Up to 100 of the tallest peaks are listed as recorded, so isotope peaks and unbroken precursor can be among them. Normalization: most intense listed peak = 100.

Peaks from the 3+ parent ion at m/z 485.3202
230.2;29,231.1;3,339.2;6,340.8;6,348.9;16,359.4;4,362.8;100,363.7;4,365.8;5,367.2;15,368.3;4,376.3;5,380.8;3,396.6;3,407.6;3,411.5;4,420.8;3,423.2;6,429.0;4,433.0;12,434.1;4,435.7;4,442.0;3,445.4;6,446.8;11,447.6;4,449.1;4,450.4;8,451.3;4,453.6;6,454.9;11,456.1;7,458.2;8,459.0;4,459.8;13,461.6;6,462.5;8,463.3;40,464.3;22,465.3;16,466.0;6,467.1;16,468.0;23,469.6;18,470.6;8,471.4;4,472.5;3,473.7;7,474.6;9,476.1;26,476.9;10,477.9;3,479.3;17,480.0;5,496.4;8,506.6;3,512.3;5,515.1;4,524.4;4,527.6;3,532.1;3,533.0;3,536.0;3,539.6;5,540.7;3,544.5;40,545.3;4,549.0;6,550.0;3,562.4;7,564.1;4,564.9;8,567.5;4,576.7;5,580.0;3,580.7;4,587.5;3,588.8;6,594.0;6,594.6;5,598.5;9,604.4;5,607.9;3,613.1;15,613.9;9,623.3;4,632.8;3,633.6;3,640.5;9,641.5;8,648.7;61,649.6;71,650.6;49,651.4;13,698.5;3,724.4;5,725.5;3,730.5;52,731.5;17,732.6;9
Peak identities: 362.8 (b2(2+)) | 367.2 (b1) | 368.3 (b1+i) | 376.3 (y1) | 446.8 (b4(2+)) | 463.3 (y2) | 544.5 (y6(2+)) | 562.4 (y3) | 724.4 (b2) | 730.5 (y5) | 731.5 (y5+i)
Proposed sequence: (+229.16)-HK(+229.16)PAVSK(+229.16)
How sure: 98%
Mods: a TMT 6/10/11-plex tag on the N-terminus, a TMT 6/10/11-plex tag on K2 and a TMT 6/10/11-plex tag on K7
Elemental formula: C58[13C]12H119N14[15N]3O15
Theoretical neutral mass: 1452.9385 Da
Precursor mass error: +0.2 ppm
Share of listed intensity explained: 27%
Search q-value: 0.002
Protein: Synaptotagmin-like protein 4 (SYTL4, Q96C24)
Species: Homo sapiens

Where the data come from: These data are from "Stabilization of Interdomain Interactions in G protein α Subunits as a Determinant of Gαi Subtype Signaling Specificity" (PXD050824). Source organism: Homo sapiens. Proximity-labeling proteomics compared the interaction partners of the closely related G protein subunits Gαi1 and Gαi2 to explain why Gαi1 engages targets such as PDZ-RhoGEF more strongly. Labeled proteins were digested on bead, multiplexed with TMT 11-plex and fractionated, so each run mixes all conditions. Digested with trypsin. Fragmentation was carried out by CID, with Orbitrap Fusion as the instrument. Fragment tolerance: 0.5 m/z.